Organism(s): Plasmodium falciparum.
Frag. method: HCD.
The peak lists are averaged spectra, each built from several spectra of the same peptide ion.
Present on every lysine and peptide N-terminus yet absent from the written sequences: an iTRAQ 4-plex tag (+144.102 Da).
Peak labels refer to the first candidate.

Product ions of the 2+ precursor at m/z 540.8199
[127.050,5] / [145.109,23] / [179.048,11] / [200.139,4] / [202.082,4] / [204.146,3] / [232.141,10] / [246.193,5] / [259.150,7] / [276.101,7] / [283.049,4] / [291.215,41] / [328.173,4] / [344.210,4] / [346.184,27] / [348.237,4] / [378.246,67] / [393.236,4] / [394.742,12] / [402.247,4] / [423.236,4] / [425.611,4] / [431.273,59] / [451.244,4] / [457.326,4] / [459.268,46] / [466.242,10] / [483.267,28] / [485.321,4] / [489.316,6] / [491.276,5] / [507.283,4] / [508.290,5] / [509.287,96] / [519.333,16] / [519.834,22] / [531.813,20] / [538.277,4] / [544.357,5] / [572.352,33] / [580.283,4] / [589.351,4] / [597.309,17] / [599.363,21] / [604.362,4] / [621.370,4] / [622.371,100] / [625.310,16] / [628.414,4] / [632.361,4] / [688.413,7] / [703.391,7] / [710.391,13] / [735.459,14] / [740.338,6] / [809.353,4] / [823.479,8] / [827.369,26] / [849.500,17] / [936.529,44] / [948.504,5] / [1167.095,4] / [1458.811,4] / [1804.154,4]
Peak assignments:
* 622.371 = y4
* 509.287 = y3
* 378.246 = y2
* 431.273 = a3
* 459.268 = b3
* 291.215 = y1
* 572.352 = b4
* 346.184 = b2
* 145.109 = intact tag
* 531.813 = p-H2O^2
* 849.500 = y6
* 735.459 = y5
* 232.141 = b1
* 703.391 = b5
* 491.276 = y3-H2O
* 544.357 = a4
* 328.173 = b2-H2O
* 604.362 = y4-H2O
* 204.146 = a1
Match: SNIIMSK
Certainty: 0.65
Competing matches: SNLLMSK (0.35)